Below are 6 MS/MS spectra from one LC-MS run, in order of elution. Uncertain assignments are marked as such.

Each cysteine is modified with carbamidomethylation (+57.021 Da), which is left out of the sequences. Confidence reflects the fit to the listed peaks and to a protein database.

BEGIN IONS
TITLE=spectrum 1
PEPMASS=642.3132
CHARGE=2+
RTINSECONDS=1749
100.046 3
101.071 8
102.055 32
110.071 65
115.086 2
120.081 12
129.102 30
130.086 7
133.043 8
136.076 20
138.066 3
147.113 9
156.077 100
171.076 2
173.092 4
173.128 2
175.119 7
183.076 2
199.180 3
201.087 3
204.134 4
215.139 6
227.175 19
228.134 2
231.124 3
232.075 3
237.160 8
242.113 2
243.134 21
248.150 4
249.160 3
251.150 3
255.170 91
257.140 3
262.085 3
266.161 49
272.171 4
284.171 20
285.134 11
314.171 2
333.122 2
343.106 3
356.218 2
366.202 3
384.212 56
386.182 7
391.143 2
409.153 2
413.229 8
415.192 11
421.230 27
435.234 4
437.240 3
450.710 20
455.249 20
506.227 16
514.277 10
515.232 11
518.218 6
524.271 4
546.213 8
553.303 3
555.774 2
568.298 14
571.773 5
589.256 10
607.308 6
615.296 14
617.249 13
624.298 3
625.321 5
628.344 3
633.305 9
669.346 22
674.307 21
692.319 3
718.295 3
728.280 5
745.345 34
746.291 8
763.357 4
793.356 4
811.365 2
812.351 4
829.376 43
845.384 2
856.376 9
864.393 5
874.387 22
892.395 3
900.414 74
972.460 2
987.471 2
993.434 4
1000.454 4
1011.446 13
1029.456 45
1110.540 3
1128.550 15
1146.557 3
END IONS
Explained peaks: 156.077 y1 +H; 284.171 y2 +K; 421.230 y3 +H; 568.298 y4 +F; 669.346 y5 +T; 829.376 y6 +C; 415.192 y6^2+; 900.414 y7 +A; 450.710 y7^2+; 1029.456 y8 +E; 515.232 y8^2+; 571.773 y9^2+ +L; 255.170 b2 +(+27.99)-LL; 384.212 b3 +E; 455.249 b4 +A; 1000.454 b8; 1128.550 b9 +K; 138.066 y1-H2O; 266.161 y2-H2O; 811.365 y6-H2O; 812.351 y6-NH3; 1011.446 y8-H2O; 506.227 y8-H2O^2+; 237.160 b2-H2O; 366.202 b3-H2O; 437.240 b4-H2O; 845.384 b7-H2O; 1110.540 b9-H2O; 555.774 b9-H2O^2+; 227.175 a2; 356.218 a3; 972.460 a8; 633.305 p-H2O^2+; 173.092 internal-EA-CO; 183.076 internal-EA-H2O; 201.087 internal-EA; 215.139 internal-LE-CO; 232.075 internal-AC; 243.134 internal-LE; 257.140 internal-FH-CO; 262.085 internal-CT; 285.134 internal-FH; 314.171 internal-LEA; 333.122 internal-ACT; 386.182 internal-TFH; 391.143 internal-CTF-H2O; 409.153 internal-CTF; 413.229 internal-FHK; 514.277 internal-TFHK; 546.213 internal-CTFH; 102.055 Imm-E; 110.071 Imm-H; 120.081 Imm-F; 133.043 Imm-C(cam)
Candidates, best first:
1. (+27.99)-LLEACTFHKH 80%
2. something else 20%

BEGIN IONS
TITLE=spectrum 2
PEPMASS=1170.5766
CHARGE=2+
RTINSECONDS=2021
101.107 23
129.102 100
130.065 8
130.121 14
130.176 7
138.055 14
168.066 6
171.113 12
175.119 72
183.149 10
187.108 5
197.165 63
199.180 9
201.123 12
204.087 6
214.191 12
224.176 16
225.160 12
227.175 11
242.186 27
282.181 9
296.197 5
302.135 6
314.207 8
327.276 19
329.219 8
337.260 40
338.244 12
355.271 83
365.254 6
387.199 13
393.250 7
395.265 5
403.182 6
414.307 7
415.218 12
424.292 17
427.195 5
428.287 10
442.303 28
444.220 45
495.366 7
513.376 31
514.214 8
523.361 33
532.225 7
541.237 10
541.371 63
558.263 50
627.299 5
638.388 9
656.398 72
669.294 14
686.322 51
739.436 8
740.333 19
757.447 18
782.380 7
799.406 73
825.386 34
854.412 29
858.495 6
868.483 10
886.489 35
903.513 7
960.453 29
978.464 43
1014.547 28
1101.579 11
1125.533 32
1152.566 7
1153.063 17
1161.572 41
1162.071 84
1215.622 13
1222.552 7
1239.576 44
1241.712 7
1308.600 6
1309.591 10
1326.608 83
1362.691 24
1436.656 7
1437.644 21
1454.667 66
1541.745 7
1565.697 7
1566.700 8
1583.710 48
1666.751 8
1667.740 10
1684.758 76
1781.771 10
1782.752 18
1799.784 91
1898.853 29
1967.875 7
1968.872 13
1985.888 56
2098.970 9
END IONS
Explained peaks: none made
Candidates, best first: not identified

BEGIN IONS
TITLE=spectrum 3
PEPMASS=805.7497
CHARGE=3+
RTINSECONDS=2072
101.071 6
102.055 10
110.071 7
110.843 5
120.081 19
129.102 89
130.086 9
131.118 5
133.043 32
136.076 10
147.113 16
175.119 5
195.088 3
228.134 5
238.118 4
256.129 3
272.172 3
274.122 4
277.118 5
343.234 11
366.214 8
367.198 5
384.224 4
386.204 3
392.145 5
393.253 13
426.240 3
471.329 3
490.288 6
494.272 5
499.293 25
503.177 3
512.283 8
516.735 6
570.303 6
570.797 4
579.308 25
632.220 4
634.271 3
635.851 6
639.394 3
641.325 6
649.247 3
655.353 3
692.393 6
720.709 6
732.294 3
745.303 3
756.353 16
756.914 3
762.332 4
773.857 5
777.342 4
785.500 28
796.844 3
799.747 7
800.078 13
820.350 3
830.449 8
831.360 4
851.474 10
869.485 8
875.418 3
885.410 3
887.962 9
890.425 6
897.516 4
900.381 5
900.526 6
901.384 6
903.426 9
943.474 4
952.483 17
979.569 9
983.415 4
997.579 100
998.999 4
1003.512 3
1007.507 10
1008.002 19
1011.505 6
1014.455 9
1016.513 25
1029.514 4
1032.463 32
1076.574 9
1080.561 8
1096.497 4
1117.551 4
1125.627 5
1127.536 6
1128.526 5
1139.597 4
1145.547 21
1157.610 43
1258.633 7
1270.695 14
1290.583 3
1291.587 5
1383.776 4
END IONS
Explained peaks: 147.113 y1 +K; 343.234 y3 +PV; 471.329 y4 +K; 785.500 y7 +GTR; 393.253 y7^2+; 900.526 y8 +D; 997.579 y9 +P; 499.293 y9^2+; 1157.610 y10 +C; 579.308 y10^2+; 1270.695 y11 +L; 635.851 y11^2+; 1383.776 y12 +L; 692.393 y12^2+; 756.914 y13^2+ +E; 830.449 y14^2+ +F; 887.962 y15^2+ +D; 952.483 y16^2+ +E; 1016.513 y17^2+ +Q; 1080.561 y18^2+ +K; 720.709 y18^3+; 256.129 b2 +(+27.99)-NL; 384.224 b3 +K; 512.283 b4 +Q; 641.325 b5 +E; 756.353 b6 +D; 903.426 b7 +F; 1032.463 b8 +E; 516.735 b8^2+; 1145.547 b9 +L; 1258.633 b10 +L; 129.102 y1-H2O; 130.086 y1-NH3; 979.569 y9-H2O; 490.288 y9-H2O^2+; 1139.597 y10-H2O; 570.303 y10-H2O^2+; 570.797 y10-NH3^2+; 943.474 y16-H2O^2+; 1007.507 y17-H2O^2+; 1008.002 y17-NH3^2+; 238.118 b2-H2O; 366.214 b3-H2O; 367.198 b3-NH3; 494.272 b4-H2O; 885.410 b7-H2O; 1014.455 b8-H2O; 1127.536 b9-H2O; 1128.526 b9-NH3; 228.134 a2; 1117.551 a9; 799.747 p-H2O^3+; 800.078 p-NH3^3+; 274.122 internal-LC; 277.118 internal-FE; 386.204 internal-KQE; 392.145 internal-EDF; 655.353 internal-PDGTRK; 101.071 Imm-Q; 102.055 Imm-E; 120.081 Imm-F; 133.043 Imm-C(cam)
Candidates, best first:
1. (+27.99)-NLKQEDFELLCPDGTRKPVK 85%
2. something else 15%

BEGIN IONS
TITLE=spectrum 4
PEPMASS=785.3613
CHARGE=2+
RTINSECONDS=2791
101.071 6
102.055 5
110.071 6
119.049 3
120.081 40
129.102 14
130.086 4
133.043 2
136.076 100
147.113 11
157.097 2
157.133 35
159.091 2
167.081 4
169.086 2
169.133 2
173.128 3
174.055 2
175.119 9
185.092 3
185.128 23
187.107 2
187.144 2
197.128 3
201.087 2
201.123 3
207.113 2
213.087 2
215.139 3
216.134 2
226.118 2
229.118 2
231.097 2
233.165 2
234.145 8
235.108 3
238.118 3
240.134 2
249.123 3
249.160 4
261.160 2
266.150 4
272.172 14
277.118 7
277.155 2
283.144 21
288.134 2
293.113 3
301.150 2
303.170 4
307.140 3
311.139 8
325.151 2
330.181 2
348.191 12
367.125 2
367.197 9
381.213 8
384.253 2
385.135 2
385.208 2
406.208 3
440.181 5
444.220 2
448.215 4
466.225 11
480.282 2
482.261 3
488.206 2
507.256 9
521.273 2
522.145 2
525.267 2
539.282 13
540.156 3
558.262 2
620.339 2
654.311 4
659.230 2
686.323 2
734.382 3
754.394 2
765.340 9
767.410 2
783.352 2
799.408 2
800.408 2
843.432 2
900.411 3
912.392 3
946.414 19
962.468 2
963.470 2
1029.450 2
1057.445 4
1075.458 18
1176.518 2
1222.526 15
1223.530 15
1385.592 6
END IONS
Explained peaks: 147.113 y1 +K; 234.145 y2 +S; 381.213 y3 +F; 482.261 y4 +T; 539.282 y5 +G; 654.311 y6 +D; 783.352 y7 +T(+27.99); 946.414 y8 +Y; 1075.458 y9 +E; 1222.526 y10 +F; 1385.592 y11 +Y; 185.128 b2 +AL; 348.191 b3 +Y; 129.102 y1-H2O; 130.086 y1-NH3; 216.134 y2-H2O; 521.273 y5-H2O; 765.340 y7-H2O; 1057.445 y9-H2O; 330.181 b3-H2O; 157.133 a2; 207.113 internal-FS-CO; 235.108 internal-FS; 249.123 internal-TF; 249.160 internal-LY-CO; 277.118 internal-FE; 277.155 internal-LY; 283.144 internal-YF-CO; 293.113 internal-EY; 311.139 internal-YF; 440.181 internal-YFE; 102.055 Imm-E; 120.081 Imm-F; 136.076 Imm-Y; 1223.530 y10 iso1
Candidates, best first:
1. ALYFEYT(+27.99)DGTFSK 90%

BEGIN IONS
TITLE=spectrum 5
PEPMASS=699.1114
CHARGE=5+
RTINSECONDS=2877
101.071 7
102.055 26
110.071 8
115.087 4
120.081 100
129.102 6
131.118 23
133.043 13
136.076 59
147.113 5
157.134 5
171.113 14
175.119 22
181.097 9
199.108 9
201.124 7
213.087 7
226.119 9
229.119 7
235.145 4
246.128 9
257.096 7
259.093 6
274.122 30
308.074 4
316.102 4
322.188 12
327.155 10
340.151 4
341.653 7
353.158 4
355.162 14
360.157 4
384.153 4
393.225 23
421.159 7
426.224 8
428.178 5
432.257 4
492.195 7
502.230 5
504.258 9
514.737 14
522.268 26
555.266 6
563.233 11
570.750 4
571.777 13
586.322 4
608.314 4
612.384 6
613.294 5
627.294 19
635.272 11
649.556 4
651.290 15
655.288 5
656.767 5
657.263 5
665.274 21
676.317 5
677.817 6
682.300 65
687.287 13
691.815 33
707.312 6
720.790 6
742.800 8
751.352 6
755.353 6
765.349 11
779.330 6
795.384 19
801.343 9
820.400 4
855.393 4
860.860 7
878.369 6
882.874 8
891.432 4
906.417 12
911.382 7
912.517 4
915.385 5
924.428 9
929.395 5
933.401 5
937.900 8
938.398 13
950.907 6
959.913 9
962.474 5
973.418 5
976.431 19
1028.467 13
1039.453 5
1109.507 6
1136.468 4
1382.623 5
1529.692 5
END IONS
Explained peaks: 175.119 y1 +R; 322.188 y2 +F; 393.225 y3 +A; 522.268 y4 +E; 682.300 y5 +C; 341.653 y5^2+; 795.384 y6 +I; 924.428 y7 +E; 687.287 y11^2+; 801.343 y13^2+ +VE; 882.874 y14^2+ +Y; 933.401 y15^2+ +T; 274.122 b2 +LC; 421.159 b3 +M(+15.99); 492.195 b4 +A; 563.233 b5 +A; 676.317 b6 +L; 1028.467 b9 +SHQ; 514.737 b9^2+; 627.294 b11^2+ +PQ; 1382.623 b12 +E; 691.815 b12^2+; 1529.692 b13 +F; 765.349 b13^2+; 504.258 y4-H2O; 665.274 y5-NH3; 906.417 y7-H2O; 973.418 y16-NH3^2+; 855.393 b15-H2O^2+; 246.128 a2; 171.113 internal-PT-CO; 181.097 internal-PT-H2O; 199.108 internal-PT; 201.124 internal-LS; 226.119 internal-QP; 229.119 internal-VE; 308.074 internal-CM(+15.99); 353.158 internal-SHQ; 355.162 internal-PQE; 502.230 internal-PQEF; 101.071 Imm-Q; 102.055 Imm-E; 110.071 Imm-H; 120.081 Imm-F; 133.043 Imm-C(cam); 136.076 Imm-Y
Candidates, best first:
1. LCM(+15.99)AALSHQPQEFPTYVEPTNDEICEAFR + a sodium ion in place of a proton (+21.982 Da) (site open) 90%

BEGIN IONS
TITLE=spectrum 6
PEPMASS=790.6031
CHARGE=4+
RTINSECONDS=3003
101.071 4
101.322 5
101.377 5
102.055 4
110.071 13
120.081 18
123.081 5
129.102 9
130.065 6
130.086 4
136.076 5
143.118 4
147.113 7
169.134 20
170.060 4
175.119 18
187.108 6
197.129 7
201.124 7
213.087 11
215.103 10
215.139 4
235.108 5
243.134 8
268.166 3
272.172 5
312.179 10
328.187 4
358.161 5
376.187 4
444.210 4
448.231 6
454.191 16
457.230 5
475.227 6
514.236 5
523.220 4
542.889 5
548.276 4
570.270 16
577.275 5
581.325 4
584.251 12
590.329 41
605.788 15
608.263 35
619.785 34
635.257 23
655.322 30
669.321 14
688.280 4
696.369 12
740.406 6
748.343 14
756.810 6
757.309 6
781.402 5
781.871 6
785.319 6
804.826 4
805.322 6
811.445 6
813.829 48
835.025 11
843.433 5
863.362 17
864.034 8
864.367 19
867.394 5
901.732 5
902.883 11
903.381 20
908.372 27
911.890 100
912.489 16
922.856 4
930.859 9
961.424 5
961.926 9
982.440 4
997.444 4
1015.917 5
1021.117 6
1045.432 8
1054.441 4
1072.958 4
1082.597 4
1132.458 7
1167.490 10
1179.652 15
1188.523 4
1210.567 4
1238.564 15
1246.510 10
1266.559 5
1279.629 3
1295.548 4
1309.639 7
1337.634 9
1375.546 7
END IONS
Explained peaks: 175.119 y1 +R; 475.227 y4 +GNE; 635.257 y5 +C; 748.343 y6 +I; 908.372 y7 +C; 1045.432 y8 +H; 523.220 y8^2+; 1132.458 y9 +S; 1246.510 y10 +N; 1375.546 y11 +E; 688.280 y11^2+; 756.810 y12^2+ +H; 785.319 y13^2+ +G; 813.829 y14^2+ +G; 542.889 y14^3+; 863.362 y15^2+ +V; 911.890 y16^2+ +P; 608.263 y16^3+; 961.424 y17^2+ +V; 835.025 y22^3+; 1295.548 y23^2+ +S; 864.034 y23^3+; 901.732 y24^3+ +I; 982.440 y26^3+ +LE; 215.103 b2 +VD; 328.187 b3 +L; 457.230 b4 +E; 1054.441 b9; 1238.564 b11 +LA; 1337.634 b12 +V; 804.826 y14-H2O^2+; 805.322 y14-NH3^2+; 902.883 y16-H2O^2+; 903.381 y16-NH3^2+; 187.108 a2; 1210.567 a11; 1309.639 a12; 169.134 internal-VP-CO; 197.129 internal-VP; 201.124 internal-IS; 215.139 internal-LE-CO; 243.134 internal-LE; 268.166 internal-AVP; 358.161 internal-DLE; 448.231 internal-PVGGH; 577.275 internal-PVGGHE; 102.055 Imm-E; 110.071 Imm-H; 120.081 Imm-F; 757.309 y12^2+ iso1; 864.367 y23^3+ iso1; 961.926 y17^2+ iso1
Candidates, best first:
1. VDLEISPDFLAVPVGGHENSHCICGNER + a calcium ion in place of two protons (+37.947 Da) (site open) 90%

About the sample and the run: Origin (species): Mus musculus. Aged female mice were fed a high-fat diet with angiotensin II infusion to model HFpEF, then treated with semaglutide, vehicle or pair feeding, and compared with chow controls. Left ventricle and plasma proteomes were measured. Proteolytic enzyme: trypsin. Peptides were fragmented with HCD.